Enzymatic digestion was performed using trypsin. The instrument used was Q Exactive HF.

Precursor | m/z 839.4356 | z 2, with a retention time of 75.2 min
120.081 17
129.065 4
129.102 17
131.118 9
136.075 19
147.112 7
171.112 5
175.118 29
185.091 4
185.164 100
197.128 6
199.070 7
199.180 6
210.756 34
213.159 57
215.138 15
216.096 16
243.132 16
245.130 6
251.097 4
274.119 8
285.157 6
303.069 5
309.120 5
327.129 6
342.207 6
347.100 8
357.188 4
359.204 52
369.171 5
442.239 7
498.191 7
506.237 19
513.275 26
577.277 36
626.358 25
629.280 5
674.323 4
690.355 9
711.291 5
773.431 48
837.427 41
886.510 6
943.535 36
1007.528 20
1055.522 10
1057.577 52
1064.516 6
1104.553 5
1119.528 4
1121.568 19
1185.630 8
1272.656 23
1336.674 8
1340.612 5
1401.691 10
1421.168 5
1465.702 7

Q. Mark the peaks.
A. 175.12 y1 | 359.20 y3 | 506.24 y4 | 577.28 y5 | 690.36 y6 | 837.43 y7 | 1007.53 y9 | 1121.57 y10 | 1336.67 y12 | 1465.70 y13 | 213.16 b2 | 342.21 b3 | 442.24 y4-CH4SO | 513.28 y5-CH4SO | 626.36 y6-CH4SO | 773.43 y7-CH4SO | 886.51 y8-CH4SO | 943.54 y9-CH4SO | 1057.58 y10-CH4SO | 1104.55 y10-NH3 | 1185.63 y11-CH4SO | 1272.66 y12-CH4SO | 1401.69 y13-CH4SO | 185.16 a2 | 171.11 int GL | 185.09 int PS | 215.14 int IE-CO | 216.10 int SQ | 243.13 int IE | 285.16 int NGL | 120.08 imm. F

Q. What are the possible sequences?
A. VIESQNGLFIAM(+15.99)PSR
Reliability: 0.99